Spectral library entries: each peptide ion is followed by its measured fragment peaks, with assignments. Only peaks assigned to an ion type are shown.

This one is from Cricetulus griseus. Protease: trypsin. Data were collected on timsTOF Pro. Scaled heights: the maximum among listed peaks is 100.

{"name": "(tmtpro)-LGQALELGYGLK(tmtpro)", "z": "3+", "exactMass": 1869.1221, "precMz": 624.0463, "data": [[136.077,66,"imm Y"],[305.213,5,"intact tag"],[390.304,2,"a1"],[391.196,2,"LGYG internal"],[418.297,11,"b1"],[451.321,27,"y1"],[475.318,13,"b2"],[564.408,11,"y2"],[575.383,10,"a3"],[603.376,57,"b3"],[621.423,36,"y3"],[646.416,17,"a4"],[674.412,100,"b4"],[759.501,4,"a5"],[784.484,10,"y4"],[787.498,29,"b5"],[841.512,15,"y5"],[916.542,41,"b6"],[954.591,4,"y6"],[1001.630,2,"a7"],[1029.639,2,"b7"],[1086.653,7,"b8"]]}
Confidence: 99%

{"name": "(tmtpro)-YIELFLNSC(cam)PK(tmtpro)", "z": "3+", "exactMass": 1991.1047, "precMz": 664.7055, "data": [[120.082,100,"imm F"],[136.075,8,"imm Y"],[305.213,3,"intact tag"],[451.317,9,"y1"],[468.277,16,"b1"],[548.371,59,"y2"],[581.359,17,"b2"],[708.401,7,"y3"],[710.400,76,"b3"],[823.485,57,"b4"],[909.481,6,"y5"],[970.558,26,"b5"]]}
Confidence: 99%

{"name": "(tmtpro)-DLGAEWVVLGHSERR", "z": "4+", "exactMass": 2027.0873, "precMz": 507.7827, "data": [[110.072,67,"imm H"],[112.087,11,"imm R-NH3"],[159.093,100,"imm W"],[420.246,24,"b1"],[477.266,9,"y8^2"],[526.800,8,"y9^2"],[533.334,5,"b2"],[562.350,6,"a3"],[590.350,21,"b3"],[661.378,12,"b4"],[741.370,5,"y6"],[837.425,9,"y7-NH3"]]}
Confidence: 90%

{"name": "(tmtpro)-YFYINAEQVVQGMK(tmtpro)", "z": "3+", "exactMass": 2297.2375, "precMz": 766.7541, "data": [[120.081,29,"imm F"],[136.076,86,"imm Y"],[315.132,15,"NAE internal"],[451.319,27,"y1"],[468.277,13,"b1"],[582.361,10,"y2"],[587.345,3,"a2"],[615.343,38,"b2"],[639.379,55,"y3"],[749.426,3,"y4-H2O"],[750.416,28,"a3"],[778.408,100,"b3"],[863.499,7,"a4"],[866.509,27,"y5"],[891.493,69,"b4"],[1005.540,36,"b5"],[1076.576,30,"b6"],[1205.618,16,"b7"],[1316.659,4,"b8-NH3"],[1333.686,3,"b8"],[1432.729,4,"b9"],[1716.892,4,"b12"]]}
Confidence: 99%

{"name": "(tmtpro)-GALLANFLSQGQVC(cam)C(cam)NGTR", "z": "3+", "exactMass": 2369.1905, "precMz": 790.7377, "data": [[120.082,100,"imm F"],[175.119,16,"y1"],[186.088,20,"AN internal"],[315.178,19,"y3-H2O"],[433.272,12,"b2"],[447.230,4,"y4"],[518.359,5,"a3"],[546.355,48,"b3"],[607.259,9,"y5"],[631.443,3,"a4"],[659.438,65,"b4"],[730.476,56,"b5"],[767.289,35,"y6"],[816.525,10,"a6"],[844.518,67,"b6"],[866.361,27,"y7"],[963.591,5,"a7"],[991.587,39,"b7"],[994.418,12,"y8"],[1034.416,4,"y9-NH3"],[1051.443,45,"y9"],[1104.681,4,"b8"],[1162.475,4,"y10-NH3"],[1173.703,4,"b9-H2O"],[1179.499,12,"y10"],[1249.507,5,"y11-NH3"],[1266.529,30,"y11"],[1376.775,3,"b11"],[1379.599,4,"y12"]]}
Confidence: 99%